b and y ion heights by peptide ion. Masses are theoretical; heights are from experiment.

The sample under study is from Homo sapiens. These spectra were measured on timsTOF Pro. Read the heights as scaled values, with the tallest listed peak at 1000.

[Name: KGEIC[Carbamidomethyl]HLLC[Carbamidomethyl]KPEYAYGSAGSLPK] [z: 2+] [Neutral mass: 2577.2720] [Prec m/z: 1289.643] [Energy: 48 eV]
#	m/e	INTENSITY	annotation
1	444.282	857	y4
2	716.394	265	y8
3	725.340	1000	b6
4	838.424	735	b7
5	951.508	755	b8
6	1239.634	551	b10
//

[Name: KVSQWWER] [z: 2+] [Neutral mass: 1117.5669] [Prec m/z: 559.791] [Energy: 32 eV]
#	m/e	INTENSITY	annotation
1	228.171	64	b2
2	304.162	83	y2
3	315.203	48	b3
4	443.261	106	b4
5	490.241	382	y3
6	629.341	125	b5
7	676.320	391	y4
8	804.379	141	y5
9	815.420	48	b6
10	891.411	1000	y6
11	944.462	94	b7
12	990.479	336	y7
//

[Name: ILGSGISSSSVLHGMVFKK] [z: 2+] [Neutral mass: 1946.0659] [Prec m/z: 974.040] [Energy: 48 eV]
#	m/e	INTENSITY	annotation
1	284.197	1000	b3
2	428.250	203	b5
3	652.385	304	y5
4	709.407	551	y6
5	715.398	739	b8
6	846.465	1000	y7
7	959.549	333	y8
8	1058.618	159	y9
9	1319.714	406	y12
10	1519.830	522	y14
//

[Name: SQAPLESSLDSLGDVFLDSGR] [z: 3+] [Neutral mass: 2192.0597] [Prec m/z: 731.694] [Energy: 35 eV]
#	m/e	INTENSITY	annotation
1	216.098	244	b2
2	287.135	343	b3
3	319.172	1000	y3
4	384.188	250	b4
5	397.214	314	y7^2
6	434.199	122	y4
7	497.272	506	b5
8	547.283	552	y5
9	626.314	320	b6
10	694.352	948	y6
11	713.346	291	b7
12	784.384	186	y15^2
13	793.420	302	y7
14	800.378	180	b8
15	908.447	494	y8
16	953.973	262	y18^2
17	965.469	320	y9
18	1028.490	128	b10
19	1078.553	337	y10
20	1115.521	285	b11
21	1165.585	64	y11
22	1280.612	145	y12
23	1400.654	64	b14
//

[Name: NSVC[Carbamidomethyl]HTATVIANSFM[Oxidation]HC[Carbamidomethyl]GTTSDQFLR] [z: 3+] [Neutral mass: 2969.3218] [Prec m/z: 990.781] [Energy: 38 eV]
#	m/e	INTENSITY	annotation
1	301.151	1000	b3
2	461.181	477	b4
3	563.330	275	y4
4	598.240	872	b5
5	661.301	220	y11^2
6	678.322	615	b13^2
7	678.357	293	y5
8	699.288	229	b6
9	770.325	367	b7
10	808.353	771	y13^2
11	825.374	725	b15^2
12	851.869	431	y14^2
13	967.484	504	y8
14	970.441	514	b9
15	973.919	725	b17^2
16	1002.430	110	b18^2
17	1050.485	642	y18^2
18	1052.953	358	b19^2
19	1101.009	110	y19^2
20	1103.477	514	b20^2
21	1136.528	220	y20^2
22	1184.536	404	y10
23	1187.052	587	y21^2
24	1204.507	229	b22^2
25	1255.581	449	y22^2
26	1335.597	688	y23^2
27	1615.699	266	y13
//

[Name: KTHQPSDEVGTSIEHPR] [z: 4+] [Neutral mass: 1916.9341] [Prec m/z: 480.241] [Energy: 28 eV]
#	m/e	INTENSITY	annotation
1	230.150	235	b2
2	272.172	737	y2
3	367.209	129	b3
4	369.698	200	y6^2
5	397.693	314	b7^2
6	409.231	231	y3
7	420.222	263	y7^2
8	448.733	310	y8^2
9	462.215	255	b8^2
10	495.267	447	b4
11	538.273	1000	y4
12	540.259	255	b10^2
13	651.357	404	y5
14	679.352	271	b6
15	738.389	816	y6
16	794.379	161	b7
17	839.437	110	y7
18	895.427	184	y16^2
19	896.458	475	y8
20	923.422	177	b8
21	1022.490	82	b9
22	1079.512	169	b10
23	1267.591	90	b12
24	1326.628	47	y12
//

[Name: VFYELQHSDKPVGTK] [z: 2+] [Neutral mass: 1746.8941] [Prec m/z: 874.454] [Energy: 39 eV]
#	m/e	INTENSITY	annotation
1	305.182	766	y3
2	410.207	370	b3
3	501.303	716	y5
4	539.250	444	b4
5	629.398	704	y6
6	652.334	629	b5
7	744.425	679	y7
8	780.393	568	b6
9	831.457	580	y8
10	917.452	1000	b7
11	968.516	568	y9
12	1096.575	629	y10
13	1209.659	506	y11
14	1247.605	667	b10
15	1338.701	494	y12
//

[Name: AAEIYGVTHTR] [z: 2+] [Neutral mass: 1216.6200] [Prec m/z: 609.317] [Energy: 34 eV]
#	m/e	INTENSITY	annotation
1	272.124	398	b3
2	276.167	127	y2
3	385.208	268	b4
4	413.226	265	y3
5	514.273	346	y4
6	548.271	29	b5
7	605.293	147	b6
8	613.342	86	y5
9	670.363	752	y6
10	704.361	32	b7
11	833.426	1000	y7
12	942.468	161	b9
13	946.510	300	y8
14	1075.553	61	y9
//

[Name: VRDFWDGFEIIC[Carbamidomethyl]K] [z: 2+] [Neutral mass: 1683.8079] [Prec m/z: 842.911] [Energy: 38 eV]
#	m/e	INTENSITY	annotation
1	307.143	1000	y2
2	371.204	223	b3
3	420.228	476	y3
4	533.312	592	y4
5	662.354	466	y5
6	819.378	631	b6
7	876.400	417	b7
8	981.471	408	y8
9	1023.468	233	b8
10	1152.511	97	b9
11	1265.595	437	b10
12	1378.679	262	b11
//

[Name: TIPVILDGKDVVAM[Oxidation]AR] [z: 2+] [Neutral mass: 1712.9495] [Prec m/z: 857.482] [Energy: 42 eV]
#	m/e	INTENSITY	annotation
1	215.139	634	b2
2	411.260	683	b4
3	464.229	555	y4
4	563.297	515	y5
5	752.455	426	b7
6	777.392	99	y7
7	962.509	1000	y9
8	1077.536	446	y10
9	1190.620	109	y11
10	1250.735	99	b12
//

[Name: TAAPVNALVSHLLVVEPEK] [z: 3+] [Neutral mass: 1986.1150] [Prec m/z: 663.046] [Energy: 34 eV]
#	m/e	INTENSITY	annotation
1	244.129	176	b3
2	373.208	622	y3
3	502.251	602	y4
4	532.311	81	y9^2
5	554.293	716	b6
6	601.319	1000	y5
7	625.361	419	y11^2
8	681.903	534	y12^2
9	700.388	588	y6
10	717.422	304	y13^2
11	743.443	493	b15^2
12	774.443	791	y14^2
13	813.472	541	y7
14	823.977	527	y15^2
15	837.483	378	b9
16	856.491	284	b17^2
17	872.504	446	y16^2
18	908.022	324	y17^2
19	926.556	88	y8
20	943.541	223	y18^2
21	1063.615	250	y9
22	1150.647	81	y10
23	1249.715	521	y11
24	1362.799	216	y12
//